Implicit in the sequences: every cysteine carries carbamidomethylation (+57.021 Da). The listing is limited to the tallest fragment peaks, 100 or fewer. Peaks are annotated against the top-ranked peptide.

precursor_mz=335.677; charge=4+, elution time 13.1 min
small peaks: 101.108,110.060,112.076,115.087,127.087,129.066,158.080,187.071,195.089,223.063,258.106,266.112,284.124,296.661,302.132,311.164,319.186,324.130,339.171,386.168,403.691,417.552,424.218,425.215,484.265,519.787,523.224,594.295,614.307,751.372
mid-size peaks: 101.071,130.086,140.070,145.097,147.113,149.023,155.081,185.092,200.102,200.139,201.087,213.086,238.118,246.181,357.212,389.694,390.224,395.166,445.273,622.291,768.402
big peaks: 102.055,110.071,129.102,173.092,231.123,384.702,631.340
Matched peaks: y1 +K at 147.113, y2 +V at 246.181, y4 +AQ at 445.273, y6 +GE at 631.340, y7 +H at 768.402, y7++ at 384.702, y9++ +AK at 484.265, y10++ +A at 519.787, b2 +AE at 201.087, b3 +T at 302.132, y1-H2O at 129.102, y1-NH3 at 130.086, y3-NH3 at 357.212, y6-NH3 at 614.307, y7-NH3 at 751.372, b3-H2O at 284.124, a2 at 173.092, int(GE) at 187.071, int(HG) at 195.089, int(AQ) at 200.102, int(AK) at 200.139, int(GEA) at 258.106, int(HGE) at 324.130, int(GEAQ) at 386.168, int(HGEA) at 395.166, imm Q at 101.071, imm K at 101.108, imm E at 102.055, imm H at 110.071
Interpretation: AETAAKHGEAQVK - 99%
PTMs: none; Formula: C56H94N18O20; Calculated monoisotopic mass: 1338.6892 Da; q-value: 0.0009; Neutral mass: 1338.679 Da; Order not fixed by the main ion series: A1-E2, A5-K6, G8-E9, A10-Q11

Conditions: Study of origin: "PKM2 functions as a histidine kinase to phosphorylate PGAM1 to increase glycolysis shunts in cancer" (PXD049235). Organism(s): Homo sapiens. Recorded for this sample: strain: A549; material: cells; extract: PGAM1 immunoprecipitate, in-gel digest. The protein sample was treated with trypsin for digestion. For these measurements the instrument was Q Exactive HF and fragmentation was done by HCD.